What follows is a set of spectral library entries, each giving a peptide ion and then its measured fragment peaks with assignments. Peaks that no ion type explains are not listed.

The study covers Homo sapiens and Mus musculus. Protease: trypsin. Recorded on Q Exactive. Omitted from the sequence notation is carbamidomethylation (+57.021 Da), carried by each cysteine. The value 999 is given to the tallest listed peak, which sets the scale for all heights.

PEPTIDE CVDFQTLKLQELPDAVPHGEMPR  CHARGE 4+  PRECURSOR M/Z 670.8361
232.111 853 a_2
260.105 196 b_2
272.171 82 y_2
284.123 259 internal PDA
363.670 144 y_6 2+
371.190 123 internal LQE
375.131 187 b_3
383.190 152 internal PDAV
403.191 133 y_7-H2O 2+
412.196 523 y_7 2+
589.275 223 y_5
603.285 165 y_11 2+
606.313 79 y_16 3+
720.375 375 y_19 3+
726.333 112 y_6
778.402 118 b_13-NH3 2+
779.383 80 y_14-H2O 2+
823.384 999 y_7
993.496 94 y_9
1080.052 150 y_19 2+
1108.522 72 y_10
1205.573 242 y_11
Chance of being right: 0.99

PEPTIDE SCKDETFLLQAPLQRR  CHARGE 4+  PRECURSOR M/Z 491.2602
175.118 248 y_1
248.070 72 b_2
326.699 104 y_5-NH3 2+
335.213 114 y_5 2+
370.727 186 y_6 2+
426.244 226 y_7-NH3 2+
434.758 656 y_7 2+
547.842 999 y_9 2+
621.374 254 y_10 2+
652.392 125 y_5-NH3
703.279 100 b_6-H2O
721.287 95 b_6
723.430 105 y_6-NH3
850.343 62 b_7-H2O
868.363 127 b_7
981.443 59 b_8
Chance of being right: 0.99